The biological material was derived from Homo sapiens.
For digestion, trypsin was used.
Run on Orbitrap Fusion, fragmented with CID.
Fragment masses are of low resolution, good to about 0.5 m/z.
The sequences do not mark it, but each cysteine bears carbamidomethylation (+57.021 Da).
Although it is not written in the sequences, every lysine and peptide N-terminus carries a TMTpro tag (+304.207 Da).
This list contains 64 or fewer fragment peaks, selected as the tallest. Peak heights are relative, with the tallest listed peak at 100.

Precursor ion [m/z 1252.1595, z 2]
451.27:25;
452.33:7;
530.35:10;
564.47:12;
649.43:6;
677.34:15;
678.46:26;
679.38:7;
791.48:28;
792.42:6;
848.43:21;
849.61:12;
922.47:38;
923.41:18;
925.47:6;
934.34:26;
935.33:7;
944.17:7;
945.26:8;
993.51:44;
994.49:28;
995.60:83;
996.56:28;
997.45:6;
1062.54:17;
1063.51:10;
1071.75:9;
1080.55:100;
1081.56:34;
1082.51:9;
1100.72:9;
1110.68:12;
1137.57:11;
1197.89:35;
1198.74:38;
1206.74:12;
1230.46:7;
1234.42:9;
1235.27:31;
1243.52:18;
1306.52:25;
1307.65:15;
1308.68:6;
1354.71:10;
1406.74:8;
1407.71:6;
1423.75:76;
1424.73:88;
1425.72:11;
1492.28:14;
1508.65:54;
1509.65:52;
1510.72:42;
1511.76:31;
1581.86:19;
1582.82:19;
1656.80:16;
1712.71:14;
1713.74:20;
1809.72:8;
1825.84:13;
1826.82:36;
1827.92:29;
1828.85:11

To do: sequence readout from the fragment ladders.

Precursor (2+) at m/z 1252.1595: neutral mass 2502.304 Da.

Reading the y ions from the C-terminus, with water plus a proton (19.018) as the start:
y1 451.27: +432.25 = K(+304.21)
y2 564.47: +113.20 = L/I
y3 678.46: +113.99 = N
y5 848.43: +169.97 = a gap that fits A + V, or G + L/I (order open)
y6 995.60: +147.17 = F
y7 1110.68: +115.08 = D
y? 1423.75: +313.07 = unidentified residues
y? 1581.86: +158.11 = a gap that fits A + S, or G + T (order open)
y? 1826.82: +244.96 = a gap that fits M + N (order open)
How far from the last y ion to MH+? 676.49 = perhaps W + W, after taking off the terminal +304.21

Take a proton (1.007) as the start and read the b series from the N-terminus:
b? 530.35: +529.34 = a gap that fits P + Q, after taking off the terminal +304.21 (order open)
b? 677.34: +146.99 = F
b? 922.47: +245.13 = a gap that fits M + N (order open)
b? 993.51: +71.04 = A
b? 1080.55: +87.04 = S
b? 1306.52: +225.97 = a gap that fits E + P, or L/I + L/I (order open)
b? 1508.65: +202.13 = a gap that fits A + M, or D + S, or T + T (order open)
b? 1712.71: +204.06 = a gap that fits F + G, or G + M(+15.99) (order open)
b? 1825.84: +113.13 = L/I
The gap from the last b ion to the whole peptide (MH+, less water) is 659.46, which corresponds to unidentified residues

Between the cleavages of b 1306.52 and y 1110.68, by the precursor mass: 87.12 = S
Between the cleavages of b 1712.71 and y 848.43, by the precursor mass: 56.82 = G

Combined: (529.34 Da)F(245.13 Da)AS(225.97 Da)SDFGLNLK. These steps give only the mass of each gap. Read L as L or I.

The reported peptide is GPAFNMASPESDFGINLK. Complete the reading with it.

529.34: (tmtpro)-GPA, 529.318 by calculation
245.13: NM, 245.083 by calculation
225.97: PE, 226.095 by calculation
Calculated mass 2502.307 Da; observed 2502.304 Da.

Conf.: 0.99
Fragment annotation:
mz,ion
451.27,y1+
452.33,y1+ 13C
530.35,b3+
564.47,y2+
649.43,a4+
677.34,b4+
678.46,y3+
679.38,y3+ 13C
791.48,y4+ or b5+
848.43,y5+
849.61,y5+ 13C
922.47,b6+
923.41,b6+ 13C
993.51,b7+
994.49,b7+ 13C
995.60,y6+
996.56,y6+ 13C
1062.54,b8-H2O+
1071.75,y17++
1080.55,b8+
1081.56,b8+ 13C
1110.68,y7+
1306.52,b10+
1307.65,b10+ 13C
1406.74,y10-NH3+
1407.71,y10-NH3+ 13C
1423.75,y10+
1508.65,b12+
1509.65,b12+ 13C
1581.86,y12+
1582.82,y12+ 13C
1712.71,b14+
1825.84,b15+
1826.82,y14+
1827.92,y14+ 13C